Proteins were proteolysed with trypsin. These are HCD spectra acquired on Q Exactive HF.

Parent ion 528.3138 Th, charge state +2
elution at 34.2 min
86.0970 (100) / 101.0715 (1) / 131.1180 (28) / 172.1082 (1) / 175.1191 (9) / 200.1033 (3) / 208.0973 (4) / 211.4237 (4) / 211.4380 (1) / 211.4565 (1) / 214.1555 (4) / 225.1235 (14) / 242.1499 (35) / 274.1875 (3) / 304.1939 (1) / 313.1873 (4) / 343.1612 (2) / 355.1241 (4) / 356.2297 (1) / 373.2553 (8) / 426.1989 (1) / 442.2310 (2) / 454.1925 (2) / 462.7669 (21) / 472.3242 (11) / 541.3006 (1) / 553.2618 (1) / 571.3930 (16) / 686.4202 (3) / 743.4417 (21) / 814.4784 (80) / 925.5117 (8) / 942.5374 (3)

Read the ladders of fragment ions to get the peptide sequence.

The 2+ precursor ion, m/z 528.3138, has neutral mass 1054.613 Da.

y ladder as read from the C-terminus, with water plus a proton (19.018) as the base:
y1 175.1191: +156.1013 = R
y2 274.1875: +99.0684 = V
y3 373.2553: +99.0678 = V
y4 472.3242: +99.0689 = V
y5 571.3930: +99.0688 = V
y6 686.4202: +115.0272 = D
y7 743.4417: +57.0215 = G
y8 814.4784: +71.0367 = A
y9 942.5374: +128.0590 = Q
Subtract the last y ion from the whole peptide (MH+): 113.08 = L/I

From a start of one proton (1.007), the b ions read from the N-terminal end:
b2 242.1499: +241.1426 = a gap consistent with L/I + Q
b3 313.1873: +71.0374 = A

Peptide: IQAGDVVVVR | calculated mass: 1054.613 Da. Caveat: nothing in these steps tells L from I.

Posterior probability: 0.99
Matched peaks:
86.0970  L/I immonium
101.0715  Q immonium
172.1082  int(QA-CO)
175.1191  y1
200.1033  int(QA)
214.1555  a2
225.1235  b2-NH3
242.1499  b2
274.1875  y2
313.1873  b3
343.1612  int(AGDV)
356.2297  y3-NH3
373.2553  y3
462.7669  y9-H2O++
472.3242  y4
571.3930  y5
686.4202  y6
743.4417  y7
814.4784  y8
925.5117  y9-NH3
942.5374  y9